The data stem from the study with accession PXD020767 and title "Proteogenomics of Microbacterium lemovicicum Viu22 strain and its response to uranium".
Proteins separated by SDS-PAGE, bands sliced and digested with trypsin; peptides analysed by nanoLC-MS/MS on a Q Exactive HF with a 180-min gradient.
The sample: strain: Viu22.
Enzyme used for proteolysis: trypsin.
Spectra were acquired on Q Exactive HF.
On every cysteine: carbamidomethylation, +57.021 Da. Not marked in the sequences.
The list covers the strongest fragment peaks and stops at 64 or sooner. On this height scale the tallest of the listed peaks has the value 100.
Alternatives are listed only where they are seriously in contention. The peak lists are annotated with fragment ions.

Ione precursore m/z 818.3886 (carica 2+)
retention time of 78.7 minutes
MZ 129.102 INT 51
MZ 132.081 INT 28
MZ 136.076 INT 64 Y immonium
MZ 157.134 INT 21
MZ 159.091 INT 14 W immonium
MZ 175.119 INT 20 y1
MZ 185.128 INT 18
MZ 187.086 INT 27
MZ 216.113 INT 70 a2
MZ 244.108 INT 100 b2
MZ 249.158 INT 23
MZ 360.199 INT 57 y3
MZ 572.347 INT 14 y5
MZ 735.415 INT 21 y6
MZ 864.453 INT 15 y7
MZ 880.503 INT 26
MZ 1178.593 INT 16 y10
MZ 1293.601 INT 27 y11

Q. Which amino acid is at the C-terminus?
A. R, arginine.

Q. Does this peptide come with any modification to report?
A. No.

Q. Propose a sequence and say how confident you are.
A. GWVDGQEEYLVANR, 99%

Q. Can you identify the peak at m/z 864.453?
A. The ion at m/z 864.453 is y7, corresponding to the last 7 residues (EYLVANR), charge 1+.

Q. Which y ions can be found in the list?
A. y1, y3, y5, y6, y7, y10 and y11.

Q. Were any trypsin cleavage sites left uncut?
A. No, none.